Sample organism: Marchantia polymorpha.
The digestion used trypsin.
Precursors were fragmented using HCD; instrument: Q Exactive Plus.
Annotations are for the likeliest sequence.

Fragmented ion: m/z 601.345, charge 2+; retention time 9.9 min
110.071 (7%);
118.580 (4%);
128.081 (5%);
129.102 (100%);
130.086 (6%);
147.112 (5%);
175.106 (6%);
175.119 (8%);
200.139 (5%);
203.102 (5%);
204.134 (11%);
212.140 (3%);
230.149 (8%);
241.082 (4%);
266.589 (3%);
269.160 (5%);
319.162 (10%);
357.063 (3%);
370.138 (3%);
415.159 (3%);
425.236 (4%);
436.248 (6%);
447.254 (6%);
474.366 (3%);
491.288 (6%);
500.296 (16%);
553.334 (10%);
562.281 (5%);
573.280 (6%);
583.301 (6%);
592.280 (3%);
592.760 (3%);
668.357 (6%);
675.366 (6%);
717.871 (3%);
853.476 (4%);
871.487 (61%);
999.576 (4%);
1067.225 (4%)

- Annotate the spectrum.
  y1 +K: 147.112
y2 +G: 204.134
y3 +N[Deamidated]: 319.162
y4 +K: 447.254
y5 +D: 562.281
y6 +L: 675.366
y8 +PV: 871.487
y8^2: 436.248
y9 +K: 999.576
y9^2: 500.296
b2 +TT: 203.102
y1-18: 129.102
y1-17: 130.086
y8-18: 853.476
y9-18^2: 491.288
a2: 175.106
int TK-18: 212.140
int TK: 230.149
int PVLD: 425.236
int PVLDK: 553.334
int PVLDKN[Deamidated]: 668.357

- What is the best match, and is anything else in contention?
  TTKPVLDKN[Deamidated]GK, probability 99%